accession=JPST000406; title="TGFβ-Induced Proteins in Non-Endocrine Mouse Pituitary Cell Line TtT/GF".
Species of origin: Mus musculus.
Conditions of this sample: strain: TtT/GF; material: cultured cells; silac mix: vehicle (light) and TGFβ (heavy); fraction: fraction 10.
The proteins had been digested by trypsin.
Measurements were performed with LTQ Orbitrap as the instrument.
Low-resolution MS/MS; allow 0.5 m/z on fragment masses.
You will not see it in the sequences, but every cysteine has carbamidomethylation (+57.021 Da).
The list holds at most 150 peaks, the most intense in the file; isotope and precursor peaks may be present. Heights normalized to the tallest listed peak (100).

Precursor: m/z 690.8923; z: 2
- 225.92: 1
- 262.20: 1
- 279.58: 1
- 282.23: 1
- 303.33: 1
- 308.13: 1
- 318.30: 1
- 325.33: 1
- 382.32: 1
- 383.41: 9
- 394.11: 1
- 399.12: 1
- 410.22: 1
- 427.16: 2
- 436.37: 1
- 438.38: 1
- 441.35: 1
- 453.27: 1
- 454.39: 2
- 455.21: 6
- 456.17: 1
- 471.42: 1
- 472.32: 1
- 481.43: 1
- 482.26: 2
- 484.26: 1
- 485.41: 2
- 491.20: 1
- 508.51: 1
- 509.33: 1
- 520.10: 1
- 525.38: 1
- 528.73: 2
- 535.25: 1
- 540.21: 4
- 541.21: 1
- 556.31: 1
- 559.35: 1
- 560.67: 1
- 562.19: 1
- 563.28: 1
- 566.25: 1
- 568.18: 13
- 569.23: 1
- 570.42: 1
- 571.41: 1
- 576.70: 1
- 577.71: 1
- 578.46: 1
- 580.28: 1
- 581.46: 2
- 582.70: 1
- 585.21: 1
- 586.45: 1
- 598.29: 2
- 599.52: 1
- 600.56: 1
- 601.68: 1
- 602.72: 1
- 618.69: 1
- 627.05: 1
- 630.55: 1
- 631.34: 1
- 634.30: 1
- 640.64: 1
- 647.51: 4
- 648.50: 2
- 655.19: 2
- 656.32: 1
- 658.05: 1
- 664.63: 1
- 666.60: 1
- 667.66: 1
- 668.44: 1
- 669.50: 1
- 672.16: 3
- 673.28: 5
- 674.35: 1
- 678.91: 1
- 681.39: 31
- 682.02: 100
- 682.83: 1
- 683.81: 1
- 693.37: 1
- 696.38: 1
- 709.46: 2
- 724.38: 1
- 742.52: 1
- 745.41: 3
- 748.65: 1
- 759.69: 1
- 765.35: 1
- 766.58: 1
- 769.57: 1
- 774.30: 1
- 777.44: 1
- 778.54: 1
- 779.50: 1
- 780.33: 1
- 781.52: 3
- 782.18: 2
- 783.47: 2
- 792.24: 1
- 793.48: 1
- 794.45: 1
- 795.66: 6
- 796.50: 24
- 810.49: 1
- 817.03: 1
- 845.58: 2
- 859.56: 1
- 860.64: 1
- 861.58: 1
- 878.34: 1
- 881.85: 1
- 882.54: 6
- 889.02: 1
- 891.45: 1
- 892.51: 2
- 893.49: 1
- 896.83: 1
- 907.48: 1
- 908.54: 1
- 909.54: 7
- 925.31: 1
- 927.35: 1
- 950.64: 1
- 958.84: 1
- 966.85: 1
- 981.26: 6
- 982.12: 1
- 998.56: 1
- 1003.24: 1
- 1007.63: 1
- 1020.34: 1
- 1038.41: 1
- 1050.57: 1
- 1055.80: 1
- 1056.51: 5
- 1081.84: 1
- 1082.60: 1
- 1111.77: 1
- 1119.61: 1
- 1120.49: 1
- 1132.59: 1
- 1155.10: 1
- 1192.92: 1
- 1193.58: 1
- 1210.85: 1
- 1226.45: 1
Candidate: QPVFISQVVTEK[Label:13C(6)]
ID confidence: 0.99
Modified residues: a heavy SILAC label on K12 | Elemental formula: C57[13C]6H103N15O19 | Calculated monoisotopic mass: 1379.7756 Da | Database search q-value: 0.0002 | Source protein: Protein transport protein Sec31A (Sec31a, Q3UPL0) | Precursor neutral mass: 1379.770 Da
Peak labels: {"682.02": "precursor-H2O++", "796.50": "y7+", "568.18": "b5-NH3+", "383.41": "y3+", "909.54": "y8+", "455.21": "b4-NH3+", "882.54": "b8-NH3+", "1056.51": "y9+", "672.16": "b6+", "482.26": "y4+", "783.47": "b7-NH3+", "892.51": "y8-NH3+", "454.39": "b4-H2O+", "655.19": "b6-NH3+", "581.46": "y5+", "569.23": "b5-NH3+ isotope", "893.49": "y8-NH3+ isotope", "656.32": "b6-NH3+ isotope", "456.17": "b4-NH3+ isotope"}